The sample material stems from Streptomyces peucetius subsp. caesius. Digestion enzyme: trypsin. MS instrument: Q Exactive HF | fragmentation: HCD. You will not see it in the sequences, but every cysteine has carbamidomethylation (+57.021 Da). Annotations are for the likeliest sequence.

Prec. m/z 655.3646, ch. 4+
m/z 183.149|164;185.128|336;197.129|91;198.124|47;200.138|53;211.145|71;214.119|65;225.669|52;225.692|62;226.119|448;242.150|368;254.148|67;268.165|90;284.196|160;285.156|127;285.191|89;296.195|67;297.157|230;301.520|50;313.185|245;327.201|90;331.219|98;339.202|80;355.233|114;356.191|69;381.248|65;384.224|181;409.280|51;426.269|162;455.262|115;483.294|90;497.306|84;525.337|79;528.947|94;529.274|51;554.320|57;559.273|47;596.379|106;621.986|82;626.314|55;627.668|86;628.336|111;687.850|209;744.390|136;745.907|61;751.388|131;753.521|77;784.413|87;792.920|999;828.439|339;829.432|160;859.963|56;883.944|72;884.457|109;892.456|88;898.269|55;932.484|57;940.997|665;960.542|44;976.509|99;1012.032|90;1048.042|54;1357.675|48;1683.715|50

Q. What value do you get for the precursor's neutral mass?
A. The expression (m/z − 1.00728) × 4 evaluates to 2617.429 Da.

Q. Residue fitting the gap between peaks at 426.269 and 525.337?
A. The observed gap, 99.068, agrees with the residue mass of valine (V), 99.068.

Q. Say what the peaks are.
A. 183.149 [int(PL-28)], 185.128 [b2], 198.124 [int(PQ-28)], 211.145 [int(PL)], 214.119 [int(AAA)], 226.119 [int(PQ)], 242.150 [int(VAA)], 284.196 [b3], 297.157 [int(APQ)], 313.185 [int(AAVA)], 331.219 [y2], 355.233 [b4], 426.269 [b5], 525.337 [b6], 528.947 [y14(3+)], 596.379 [b7], 626.314 [int(PLSQAE)], 627.668 [y17(3+)], 687.850 [y12(2+)], 744.390 [y13(2+)], 784.413 [y14-17(2+)], 792.920 [y14(2+)], 828.439 [y15(2+)], 883.944 [y16-17(2+)], 892.456 [y16(2+)], 932.484 [y17-17(2+)], 940.997 [y17(2+)], 976.509 [y18(2+)], 1012.032 [y19(2+)], 1357.675 [y12-17]

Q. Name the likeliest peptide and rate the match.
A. ALVAAVAAAPQAPLSQAEILSGEERR (confidence 99%)

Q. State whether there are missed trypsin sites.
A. 1 skipped, after R25.

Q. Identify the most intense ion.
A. Ion y14(2+) is the peak at m/z 792.920: the last 14 residues (PLSQAEILSGEERR), charge 2+.

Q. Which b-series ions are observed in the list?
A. b2, b3, b4, b5, b6 and b7.